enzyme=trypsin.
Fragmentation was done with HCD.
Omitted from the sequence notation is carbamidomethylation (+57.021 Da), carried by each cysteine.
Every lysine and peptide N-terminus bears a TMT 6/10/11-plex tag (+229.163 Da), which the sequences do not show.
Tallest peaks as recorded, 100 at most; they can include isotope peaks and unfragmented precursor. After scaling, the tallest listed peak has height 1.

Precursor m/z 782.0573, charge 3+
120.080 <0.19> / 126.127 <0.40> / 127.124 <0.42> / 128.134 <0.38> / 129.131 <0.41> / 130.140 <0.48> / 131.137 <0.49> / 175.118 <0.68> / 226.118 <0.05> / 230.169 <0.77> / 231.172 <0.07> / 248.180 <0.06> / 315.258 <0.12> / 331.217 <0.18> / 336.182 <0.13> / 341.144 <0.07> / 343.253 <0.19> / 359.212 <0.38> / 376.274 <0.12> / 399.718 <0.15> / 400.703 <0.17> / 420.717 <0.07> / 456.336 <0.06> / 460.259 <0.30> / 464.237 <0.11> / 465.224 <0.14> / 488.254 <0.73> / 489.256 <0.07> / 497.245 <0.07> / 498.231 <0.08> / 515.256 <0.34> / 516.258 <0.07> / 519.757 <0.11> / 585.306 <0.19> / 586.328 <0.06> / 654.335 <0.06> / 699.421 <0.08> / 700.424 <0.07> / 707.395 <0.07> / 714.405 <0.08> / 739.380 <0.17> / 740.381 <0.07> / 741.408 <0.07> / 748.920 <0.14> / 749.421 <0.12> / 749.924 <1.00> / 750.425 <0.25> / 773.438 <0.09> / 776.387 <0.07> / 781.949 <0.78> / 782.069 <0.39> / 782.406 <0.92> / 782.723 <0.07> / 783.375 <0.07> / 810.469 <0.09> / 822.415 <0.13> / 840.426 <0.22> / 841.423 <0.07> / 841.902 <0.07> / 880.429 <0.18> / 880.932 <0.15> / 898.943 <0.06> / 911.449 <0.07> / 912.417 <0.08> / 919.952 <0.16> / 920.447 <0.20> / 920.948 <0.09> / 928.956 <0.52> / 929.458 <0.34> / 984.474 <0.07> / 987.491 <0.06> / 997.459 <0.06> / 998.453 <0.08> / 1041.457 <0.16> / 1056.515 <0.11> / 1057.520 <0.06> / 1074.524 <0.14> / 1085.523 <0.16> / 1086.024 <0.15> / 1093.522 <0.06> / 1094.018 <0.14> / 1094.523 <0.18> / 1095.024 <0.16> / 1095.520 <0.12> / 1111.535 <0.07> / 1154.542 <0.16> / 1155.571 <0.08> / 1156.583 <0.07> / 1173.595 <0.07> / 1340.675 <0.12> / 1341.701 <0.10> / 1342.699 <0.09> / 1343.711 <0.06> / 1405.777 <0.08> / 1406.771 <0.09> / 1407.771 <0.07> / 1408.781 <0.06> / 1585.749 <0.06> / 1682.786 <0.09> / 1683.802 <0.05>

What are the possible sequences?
{"EEPPGTFSVIEEERPQDR": 0.99}

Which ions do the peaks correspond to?
120.08 immonium F | 126.13 tag reporter | 127.12 tag reporter | 128.13 tag reporter | 129.13 tag reporter | 130.14 tag reporter | 131.14 tag reporter | 175.12 y1 | 226.12 int PQ | 230.17 tag ion | 231.17 tag ion M+1 | 331.22 a1 | 336.18 y5²⁺ | 341.14 int PQD | 359.21 b1 | 400.70 y6²⁺ | 460.26 a2 | 465.22 y7²⁺ | 488.25 b2 | 489.26 b2 M+1 | 497.25 y4-H2O | 498.23 y4-NH3 | 515.26 y4 | 516.26 y4 M+1 | 585.31 b3 | 654.34 y5-NH3 | 739.38 b5 | 740.38 b5 M+1 | 776.39 parent-NH3³⁺ | 822.42 b6-H2O | 840.43 b6 | 841.42 b6 M+1 | 880.43 y15²⁺ | 880.93 y15²⁺ M+1 | 912.42 y7-NH3 | 919.95 y16-H2O²⁺ | 920.45 y16-NH3²⁺ | 920.95 y16-NH3²⁺ M+1 | 928.96 y16²⁺ | 929.46 y16²⁺ M+1 | 984.47 y17-H2O²⁺ | 987.49 b7 | 1041.46 y8-NH3 | 1056.52 b8-H2O | 1057.52 b8-H2O M+1 | 1074.52 b8 | 1085.52 b17²⁺ | 1086.02 b17²⁺ M+1 | 1154.54 y9-NH3 | 1173.60 b9

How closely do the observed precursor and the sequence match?
The calculated value is m/z 782.0588, and the resulting error is -1.9 ppm.

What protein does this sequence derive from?
Anaphase-promoting complex subunit 2 (ANAPC2, Q9UJX6, Homo sapiens), residues 707 to 724; number of other genes with the same peptide: 1.